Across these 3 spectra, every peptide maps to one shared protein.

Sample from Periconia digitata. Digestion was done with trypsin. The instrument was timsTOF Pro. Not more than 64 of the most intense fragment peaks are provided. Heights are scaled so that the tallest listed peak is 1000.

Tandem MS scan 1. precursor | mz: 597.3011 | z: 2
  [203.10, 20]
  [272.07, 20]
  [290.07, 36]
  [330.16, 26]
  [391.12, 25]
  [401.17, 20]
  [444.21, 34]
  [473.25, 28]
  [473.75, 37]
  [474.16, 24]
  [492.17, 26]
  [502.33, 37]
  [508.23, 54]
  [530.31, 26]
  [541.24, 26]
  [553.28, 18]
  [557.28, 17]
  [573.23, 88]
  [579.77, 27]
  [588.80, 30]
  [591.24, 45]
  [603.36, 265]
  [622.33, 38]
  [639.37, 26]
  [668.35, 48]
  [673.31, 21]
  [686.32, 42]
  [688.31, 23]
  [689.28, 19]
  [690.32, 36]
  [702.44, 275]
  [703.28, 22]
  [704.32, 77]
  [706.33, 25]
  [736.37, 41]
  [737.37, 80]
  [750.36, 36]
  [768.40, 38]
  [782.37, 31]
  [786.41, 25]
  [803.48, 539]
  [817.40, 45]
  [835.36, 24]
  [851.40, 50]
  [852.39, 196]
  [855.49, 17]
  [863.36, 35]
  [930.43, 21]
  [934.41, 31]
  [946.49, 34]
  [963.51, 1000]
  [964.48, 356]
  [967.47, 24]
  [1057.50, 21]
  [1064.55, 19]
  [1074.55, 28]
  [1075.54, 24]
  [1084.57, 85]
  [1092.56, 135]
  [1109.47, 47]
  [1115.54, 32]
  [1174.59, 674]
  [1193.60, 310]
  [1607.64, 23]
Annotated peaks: 502.33 -> y4, 603.36 -> y5, 702.44 -> y6, 803.48 -> y7, 963.51 -> y8, 1092.56 -> y9, 391.12 -> b3, 492.17 -> b4, 591.24 -> b5, 934.41 -> b8, 946.49 -> y8-NH3, 473.25 -> y8-H2O^2+, 473.75 -> y8-NH3^2+, 1074.55 -> y9-H2O, 1075.54 -> y9-NH3, 474.16 -> b4-H2O, 573.23 -> b5-H2O, 203.10 -> a2, 588.80 -> precursor-NH3^2+, 1193.60 -> precursor
Putative peptide: TEC(+57.02)TVTEILK 99%

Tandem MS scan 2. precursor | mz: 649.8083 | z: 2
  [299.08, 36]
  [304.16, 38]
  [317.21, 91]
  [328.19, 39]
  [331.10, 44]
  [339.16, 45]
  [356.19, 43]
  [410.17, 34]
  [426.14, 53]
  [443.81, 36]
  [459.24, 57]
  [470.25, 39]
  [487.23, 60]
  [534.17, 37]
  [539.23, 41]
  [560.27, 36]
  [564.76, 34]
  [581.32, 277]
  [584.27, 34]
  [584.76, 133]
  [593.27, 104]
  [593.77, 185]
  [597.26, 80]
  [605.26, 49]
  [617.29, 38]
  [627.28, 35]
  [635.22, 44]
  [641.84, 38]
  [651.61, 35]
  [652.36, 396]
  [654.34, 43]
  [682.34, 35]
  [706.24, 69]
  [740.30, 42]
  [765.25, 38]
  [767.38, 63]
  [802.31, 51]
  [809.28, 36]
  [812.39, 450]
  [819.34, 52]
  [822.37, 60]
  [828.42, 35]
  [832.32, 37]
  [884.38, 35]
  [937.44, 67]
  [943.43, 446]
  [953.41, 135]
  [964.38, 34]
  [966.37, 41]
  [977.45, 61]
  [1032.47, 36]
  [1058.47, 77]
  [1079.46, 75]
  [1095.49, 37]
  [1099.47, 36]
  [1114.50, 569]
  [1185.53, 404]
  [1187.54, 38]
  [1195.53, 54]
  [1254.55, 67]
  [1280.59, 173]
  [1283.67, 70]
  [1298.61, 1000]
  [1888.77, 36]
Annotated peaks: 317.21 -> y3, 581.32 -> y5, 652.36 -> y6, 812.39 -> y7, 943.43 -> y8, 1114.50 -> y10, 1185.53 -> y11, 593.27 -> y11^2+, 356.19 -> b4, 487.23 -> b5, 819.34 -> b8, 1095.49 -> b10, 584.27 -> y11-H2O^2+, 584.76 -> y11-NH3^2+, 339.16 -> b4-NH3, 802.31 -> b8-NH3, 964.38 -> b9-H2O, 459.24 -> a5, 1298.61 -> precursor
Putative peptide: IAGNMC(+57.02)ATYIGK 99%

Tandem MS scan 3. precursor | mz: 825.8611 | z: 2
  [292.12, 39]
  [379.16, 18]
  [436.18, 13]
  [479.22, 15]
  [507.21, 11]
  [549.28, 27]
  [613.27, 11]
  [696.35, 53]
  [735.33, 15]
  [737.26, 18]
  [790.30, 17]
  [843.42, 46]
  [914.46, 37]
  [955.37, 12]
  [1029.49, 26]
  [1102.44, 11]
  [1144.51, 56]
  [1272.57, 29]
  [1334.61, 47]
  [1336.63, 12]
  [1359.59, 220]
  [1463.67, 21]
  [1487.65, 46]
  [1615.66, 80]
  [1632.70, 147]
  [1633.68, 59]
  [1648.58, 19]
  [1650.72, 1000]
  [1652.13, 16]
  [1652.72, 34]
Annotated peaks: 549.28 -> y5, 696.35 -> y6, 843.42 -> y7, 914.46 -> y8, 1029.49 -> y9, 1144.51 -> y10, 1272.57 -> y12, 1359.59 -> y13, 1487.65 -> y14, 292.12 -> b2, 379.16 -> b3, 436.18 -> b4, 507.21 -> b5, 737.26 -> b7, 955.37 -> b9, 1102.44 -> b10, 735.33 -> y14-H2O^2+, 790.30 -> b8-H2O, 479.22 -> a5, 1650.72 -> precursor
Putative peptide: YQSGADDAFFSDTVK 99%

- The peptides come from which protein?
  Fumarate reductase (PDIGIT_LOCUS13751, A0A9W4UTA1).

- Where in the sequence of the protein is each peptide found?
  YQSGADDAFFSDTVK (124-138), TECTVTEILK (222-231), IAGNMCATYIGK (516-527).

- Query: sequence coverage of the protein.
  covered=37; length=530 residues; coverage=7%